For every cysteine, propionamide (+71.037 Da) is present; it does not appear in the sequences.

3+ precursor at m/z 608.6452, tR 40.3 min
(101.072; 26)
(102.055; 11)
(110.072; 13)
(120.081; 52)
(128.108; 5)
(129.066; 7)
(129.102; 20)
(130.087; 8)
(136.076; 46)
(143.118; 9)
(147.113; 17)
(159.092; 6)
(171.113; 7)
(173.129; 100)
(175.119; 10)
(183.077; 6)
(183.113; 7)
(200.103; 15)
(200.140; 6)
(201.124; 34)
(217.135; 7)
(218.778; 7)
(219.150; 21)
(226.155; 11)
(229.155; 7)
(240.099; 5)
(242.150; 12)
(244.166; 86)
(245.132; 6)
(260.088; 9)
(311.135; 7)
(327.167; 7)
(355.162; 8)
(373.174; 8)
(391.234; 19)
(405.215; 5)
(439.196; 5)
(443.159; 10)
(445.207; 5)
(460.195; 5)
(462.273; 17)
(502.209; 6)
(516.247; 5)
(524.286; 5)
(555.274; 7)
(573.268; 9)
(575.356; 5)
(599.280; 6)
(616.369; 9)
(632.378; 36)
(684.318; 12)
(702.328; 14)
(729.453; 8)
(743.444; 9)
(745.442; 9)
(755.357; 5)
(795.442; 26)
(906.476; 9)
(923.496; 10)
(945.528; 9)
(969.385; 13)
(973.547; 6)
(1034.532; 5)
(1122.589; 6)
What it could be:
* TVGDSLEAQQYGIAFPK (99%)
Mods: none | Monoisotopic mass: 1822.9101 Da | Bonds covered: 11 of 16 | Precursor neutral mass: 1822.914 Da
Annotated peaks: 147.113 (y1) | 244.166 (y2) | 391.234 (y3) | 462.273 (y4) | 575.356 (y5) | 632.378 (y6) | 795.442 (y7) | 923.496 (y8) | 1122.589 (y10) | 201.124 (b2) | 373.174 (b4) | 702.328 (b7) | 129.102 (y1-H2O) | 130.087 (y1-NH3) | 226.155 (y2-H2O) | 906.476 (y8-NH3) | 1034.532 (y9-NH3) | 183.113 (b2-H2O) | 355.162 (b4-H2O) | 555.274 (b6-H2O) | 684.318 (b7-H2O) | 755.357 (b8-H2O) | 173.129 (a2) | 143.118 (int. GI-CO) | 171.113 (int. GI) | 200.103 (int. AQ) | 242.150 (int. GIA) | 260.088 (int. GDS) | 405.215 (int. YGIA) | 101.072 (imm(Q)) | 102.055 (imm(E)) | 120.081 (imm(F)) | 136.076 (imm(Y))

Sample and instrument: Digested with trypsin. Acquired on Q Exactive.